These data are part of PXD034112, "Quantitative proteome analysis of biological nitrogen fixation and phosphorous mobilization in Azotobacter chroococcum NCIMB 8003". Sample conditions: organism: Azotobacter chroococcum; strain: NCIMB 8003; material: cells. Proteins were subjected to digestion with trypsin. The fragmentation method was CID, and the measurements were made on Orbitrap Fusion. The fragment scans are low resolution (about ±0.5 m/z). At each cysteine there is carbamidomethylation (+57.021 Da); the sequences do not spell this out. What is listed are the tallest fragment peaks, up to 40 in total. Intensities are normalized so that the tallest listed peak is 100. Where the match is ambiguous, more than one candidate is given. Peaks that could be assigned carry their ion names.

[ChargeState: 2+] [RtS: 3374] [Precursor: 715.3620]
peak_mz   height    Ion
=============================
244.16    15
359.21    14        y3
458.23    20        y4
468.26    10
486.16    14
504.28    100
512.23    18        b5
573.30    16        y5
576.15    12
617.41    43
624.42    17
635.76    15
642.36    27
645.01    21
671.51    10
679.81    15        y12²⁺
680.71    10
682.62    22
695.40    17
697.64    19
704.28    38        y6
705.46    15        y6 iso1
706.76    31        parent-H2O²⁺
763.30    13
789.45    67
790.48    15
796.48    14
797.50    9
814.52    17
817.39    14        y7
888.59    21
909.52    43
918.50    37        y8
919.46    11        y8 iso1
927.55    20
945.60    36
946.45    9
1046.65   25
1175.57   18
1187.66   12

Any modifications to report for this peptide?
Negative.

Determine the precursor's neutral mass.
Take the m/z, subtract 1.00728, multiply what remains by 2, and you get 1428.709 Da.

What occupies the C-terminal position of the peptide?
It is arginine (R).

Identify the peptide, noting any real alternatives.
APEDVTLMDVSPR
Chance of being right: 0.99

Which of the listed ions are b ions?
b5.